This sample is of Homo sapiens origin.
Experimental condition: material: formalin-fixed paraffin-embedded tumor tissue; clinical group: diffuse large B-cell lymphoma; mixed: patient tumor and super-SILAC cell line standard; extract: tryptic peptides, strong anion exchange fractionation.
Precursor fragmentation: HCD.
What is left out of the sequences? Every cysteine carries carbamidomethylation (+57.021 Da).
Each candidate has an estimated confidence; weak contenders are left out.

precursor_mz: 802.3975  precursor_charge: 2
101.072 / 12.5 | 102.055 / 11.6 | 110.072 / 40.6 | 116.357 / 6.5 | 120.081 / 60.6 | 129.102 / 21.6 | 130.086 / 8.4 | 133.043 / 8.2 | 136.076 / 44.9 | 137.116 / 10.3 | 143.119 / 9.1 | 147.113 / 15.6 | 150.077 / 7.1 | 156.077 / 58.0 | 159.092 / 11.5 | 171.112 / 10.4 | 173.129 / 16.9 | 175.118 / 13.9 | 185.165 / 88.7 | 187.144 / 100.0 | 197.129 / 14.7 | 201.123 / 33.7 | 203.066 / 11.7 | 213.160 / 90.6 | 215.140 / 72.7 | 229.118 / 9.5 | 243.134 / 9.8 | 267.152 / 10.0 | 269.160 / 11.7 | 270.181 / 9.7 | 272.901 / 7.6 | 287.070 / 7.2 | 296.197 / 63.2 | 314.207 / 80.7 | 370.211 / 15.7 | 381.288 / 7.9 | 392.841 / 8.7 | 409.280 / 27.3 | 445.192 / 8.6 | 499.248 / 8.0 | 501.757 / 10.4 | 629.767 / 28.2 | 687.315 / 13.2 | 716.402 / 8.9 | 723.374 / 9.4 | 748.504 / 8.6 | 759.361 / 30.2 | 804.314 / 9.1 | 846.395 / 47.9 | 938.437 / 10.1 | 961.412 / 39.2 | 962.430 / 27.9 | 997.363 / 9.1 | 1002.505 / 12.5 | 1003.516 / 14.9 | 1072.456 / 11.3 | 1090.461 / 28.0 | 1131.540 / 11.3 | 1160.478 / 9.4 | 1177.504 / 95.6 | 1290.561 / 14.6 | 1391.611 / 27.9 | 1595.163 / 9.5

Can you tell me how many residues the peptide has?
Number of residues: 14.

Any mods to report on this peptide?
No reportable modification.

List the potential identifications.
VLTLSEDSPYETLH
Probability correct: 0.99
Not ruled out: n/a

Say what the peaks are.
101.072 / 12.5 n/a | 102.055 / 11.6 imm E | 110.072 / 40.6 imm H | 116.357 / 6.5 n/a | 120.081 / 60.6 n/a | 129.102 / 21.6 n/a | 130.086 / 8.4 n/a | 133.043 / 8.2 n/a | 136.076 / 44.9 imm Y | 137.116 / 10.3 n/a | 143.119 / 9.1 n/a | 147.113 / 15.6 n/a | 150.077 / 7.1 n/a | 156.077 / 58.0 y1 | 159.092 / 11.5 n/a | 171.112 / 10.4 n/a | 173.129 / 16.9 LS-CO internal | 175.118 / 13.9 n/a | 185.165 / 88.7 a2 | 187.144 / 100.0 LT-CO internal | 197.129 / 14.7 LT-H2O internal | 201.123 / 33.7 LS internal | 203.066 / 11.7 DS internal | 213.160 / 90.6 b2 | 215.140 / 72.7 LT internal | 229.118 / 9.5 n/a | 243.134 / 9.8 n/a | 267.152 / 10.0 n/a | 269.160 / 11.7 y2 | 270.181 / 9.7 n/a | 272.901 / 7.6 n/a | 287.070 / 7.2 n/a | 296.197 / 63.2 b3-H2O | 314.207 / 80.7 b3 | 370.211 / 15.7 y3 | 381.288 / 7.9 n/a | 392.841 / 8.7 n/a | 409.280 / 27.3 b4-H2O | 445.192 / 8.6 LSED internal | 499.248 / 8.0 y4 | 501.757 / 10.4 n/a | 629.767 / 28.2 n/a | 687.315 / 13.2 y12-H2O²⁺ | 716.402 / 8.9 n/a | 723.374 / 9.4 n/a | 748.504 / 8.6 n/a | 759.361 / 30.2 y6 | 804.314 / 9.1 n/a | 846.395 / 47.9 y7 | 938.437 / 10.1 n/a | 961.412 / 39.2 y8 | 962.430 / 27.9 n/a | 997.363 / 9.1 n/a | 1002.505 / 12.5 n/a | 1003.516 / 14.9 n/a | 1072.456 / 11.3 y9-H2O | 1090.461 / 28.0 y9 | 1131.540 / 11.3 n/a | 1160.478 / 9.4 n/a | 1177.504 / 95.6 y10 | 1290.561 / 14.6 y11 | 1391.611 / 27.9 y12 | 1595.163 / 9.5 n/a

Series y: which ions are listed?
y1, y2, y3, y4, y6, y7, y8, y9, y10, y11 and y12.

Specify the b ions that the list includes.
b2 and b3.

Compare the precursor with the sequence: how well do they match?
The computed m/z is 802.3961; the error is therefore +1.7 ppm.